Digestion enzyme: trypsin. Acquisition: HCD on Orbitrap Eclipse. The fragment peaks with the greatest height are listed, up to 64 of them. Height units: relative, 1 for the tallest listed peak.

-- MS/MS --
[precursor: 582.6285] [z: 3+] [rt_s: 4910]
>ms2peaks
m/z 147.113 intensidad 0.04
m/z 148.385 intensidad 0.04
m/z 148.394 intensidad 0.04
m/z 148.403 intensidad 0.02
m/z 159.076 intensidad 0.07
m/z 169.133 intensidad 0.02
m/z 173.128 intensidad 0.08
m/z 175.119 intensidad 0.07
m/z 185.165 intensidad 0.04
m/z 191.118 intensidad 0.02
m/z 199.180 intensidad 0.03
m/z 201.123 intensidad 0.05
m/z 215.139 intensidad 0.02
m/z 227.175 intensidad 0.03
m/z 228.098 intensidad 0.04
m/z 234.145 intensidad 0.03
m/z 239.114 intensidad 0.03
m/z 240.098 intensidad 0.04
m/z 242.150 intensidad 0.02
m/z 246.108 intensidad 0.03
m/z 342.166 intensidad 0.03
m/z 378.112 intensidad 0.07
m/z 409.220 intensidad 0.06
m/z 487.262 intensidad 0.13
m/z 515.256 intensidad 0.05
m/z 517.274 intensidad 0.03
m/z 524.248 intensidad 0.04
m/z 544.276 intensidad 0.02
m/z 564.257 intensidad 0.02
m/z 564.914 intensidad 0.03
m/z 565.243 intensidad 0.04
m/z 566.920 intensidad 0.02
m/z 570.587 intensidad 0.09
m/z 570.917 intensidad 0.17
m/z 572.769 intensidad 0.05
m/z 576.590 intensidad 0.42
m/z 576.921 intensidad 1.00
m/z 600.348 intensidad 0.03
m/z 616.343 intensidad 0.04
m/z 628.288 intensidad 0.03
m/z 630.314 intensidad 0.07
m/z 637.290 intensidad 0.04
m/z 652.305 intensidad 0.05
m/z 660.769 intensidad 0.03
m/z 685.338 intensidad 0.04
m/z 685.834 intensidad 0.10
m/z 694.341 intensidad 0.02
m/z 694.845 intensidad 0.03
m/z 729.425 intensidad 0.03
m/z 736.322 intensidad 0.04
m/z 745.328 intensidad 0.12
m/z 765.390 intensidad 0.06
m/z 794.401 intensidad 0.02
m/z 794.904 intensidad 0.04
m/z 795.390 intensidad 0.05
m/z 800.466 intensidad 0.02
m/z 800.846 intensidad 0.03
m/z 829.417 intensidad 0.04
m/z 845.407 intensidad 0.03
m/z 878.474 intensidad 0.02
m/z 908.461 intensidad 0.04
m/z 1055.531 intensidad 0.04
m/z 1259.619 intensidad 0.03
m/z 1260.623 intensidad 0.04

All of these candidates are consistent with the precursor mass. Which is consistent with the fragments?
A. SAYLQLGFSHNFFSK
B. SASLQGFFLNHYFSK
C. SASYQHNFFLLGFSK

Answer: B
Count the b and y ions that match: 4 for A, 11 for B and 5 for C.

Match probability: 99%
Peak identities:
147.113 y(1)
159.076 b(2)
228.098 b(3)-H2O
234.145 y(2)
246.108 b(3)
544.276 b(6)
630.314 y(10)++
685.338 y(11)-H2O++
685.834 y(11)-NH3++
694.341 y(11)++
694.845 y(11)++ isotope
794.401 y(13)++
794.904 y(13)++ isotope
908.461 y(7)
1055.531 y(8)
1259.619 y(10)
1260.623 y(10) isotope